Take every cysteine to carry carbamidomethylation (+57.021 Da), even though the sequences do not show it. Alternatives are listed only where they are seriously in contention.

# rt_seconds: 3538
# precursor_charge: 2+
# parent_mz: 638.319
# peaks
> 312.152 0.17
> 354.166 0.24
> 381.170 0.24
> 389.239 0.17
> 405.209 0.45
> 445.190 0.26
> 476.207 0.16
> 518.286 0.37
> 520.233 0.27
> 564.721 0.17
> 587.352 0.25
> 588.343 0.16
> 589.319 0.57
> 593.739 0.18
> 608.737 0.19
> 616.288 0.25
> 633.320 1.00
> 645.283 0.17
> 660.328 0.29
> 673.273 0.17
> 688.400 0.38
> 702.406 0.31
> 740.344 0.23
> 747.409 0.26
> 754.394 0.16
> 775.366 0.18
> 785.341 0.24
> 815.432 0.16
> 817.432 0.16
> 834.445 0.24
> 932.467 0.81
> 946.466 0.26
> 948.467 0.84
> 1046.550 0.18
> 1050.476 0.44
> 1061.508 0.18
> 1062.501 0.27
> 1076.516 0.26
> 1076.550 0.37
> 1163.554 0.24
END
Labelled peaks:
y3+ +IEK	389.239
y4+ +E	518.286
y5+ +A	589.319
y6+ +I	702.406
y7+ +D	817.432
y8+ +E	946.466
y9+ +D	1061.508
b3-H2O+	312.152
b7-H2O+	740.344
Top candidate: LTDEDIAEIEK
Assignment confidence: 99%
Lower-ranked matches: none
Molecular formula: C54H90N12O23 | Theoretical neutral mass: 1274.6242 Da | Protein's organism: Schizosaccharomyces pombe | Neutral mass: 1274.623 Da | Stretches of unproven order: L1-T2, I9-K11

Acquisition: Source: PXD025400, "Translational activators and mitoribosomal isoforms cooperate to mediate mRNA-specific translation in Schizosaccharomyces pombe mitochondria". The material is from Schizosaccharomyces pombe 927. Cleaved with trypsin. These spectra were measured on timsTOF Pro.